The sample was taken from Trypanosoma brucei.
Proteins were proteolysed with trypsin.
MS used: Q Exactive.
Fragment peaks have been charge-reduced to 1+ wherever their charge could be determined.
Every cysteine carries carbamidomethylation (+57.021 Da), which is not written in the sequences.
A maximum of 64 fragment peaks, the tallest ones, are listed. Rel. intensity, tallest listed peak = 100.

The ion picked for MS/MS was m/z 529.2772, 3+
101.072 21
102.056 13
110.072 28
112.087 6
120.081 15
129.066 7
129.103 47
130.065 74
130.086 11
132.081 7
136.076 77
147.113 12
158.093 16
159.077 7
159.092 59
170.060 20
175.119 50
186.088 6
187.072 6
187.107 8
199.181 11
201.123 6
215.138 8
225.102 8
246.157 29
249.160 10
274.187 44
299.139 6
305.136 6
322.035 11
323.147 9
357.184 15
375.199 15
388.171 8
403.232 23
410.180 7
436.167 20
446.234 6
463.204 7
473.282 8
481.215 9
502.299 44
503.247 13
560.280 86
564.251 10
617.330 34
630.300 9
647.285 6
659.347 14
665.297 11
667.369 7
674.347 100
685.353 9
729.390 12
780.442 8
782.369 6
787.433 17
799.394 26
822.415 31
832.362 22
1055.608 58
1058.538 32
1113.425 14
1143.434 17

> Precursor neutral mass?
(m/z − 1.00728) × 3 = 1584.810 Da.

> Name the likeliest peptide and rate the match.
IKDAQENLGDVEVR
Match confidence: 0.98
Also possible: none found

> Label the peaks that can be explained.
175.119 = y1 | 274.187 = y2 | 403.232 = y3 | 502.299 = y4 | 617.330 = y5 | 674.347 = y6 | 787.433 = y7 | 685.353 = b6 | 799.394 = b7 | 158.093 = y1-NH3 | 782.369 = b7-NH3 | 101.072 = Imm-Q | 102.056 = Imm-E | 112.087 = Imm-R-NH3